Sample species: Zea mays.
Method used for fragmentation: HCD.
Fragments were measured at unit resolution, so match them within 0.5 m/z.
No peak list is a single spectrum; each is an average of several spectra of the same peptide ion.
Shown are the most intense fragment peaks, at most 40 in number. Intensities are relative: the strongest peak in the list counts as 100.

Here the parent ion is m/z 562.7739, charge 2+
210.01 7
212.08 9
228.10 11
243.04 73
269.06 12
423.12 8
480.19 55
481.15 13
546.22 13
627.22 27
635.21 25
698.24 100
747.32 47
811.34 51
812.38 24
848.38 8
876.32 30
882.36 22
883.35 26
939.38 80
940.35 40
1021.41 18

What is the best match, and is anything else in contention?
NAGAIAM(+15.99)FGEK 99%

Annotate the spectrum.
y(4)+ (480.19) | y(5)+ (627.22) | y(6)+ (698.24) | y(7)+ (811.34) | y(8)+ (882.36) | y(9)+ (939.38) | b(3)+ (243.04) | y(7)+ isotope (812.38) | y(9)+ isotope (940.35)

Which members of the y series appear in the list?
y4, y5, y6, y7, y8 and y9.

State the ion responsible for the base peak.
The signal at m/z 698.24 corresponds to y(6)+, namely the last 6 residues (AMFGEK), charge 1+.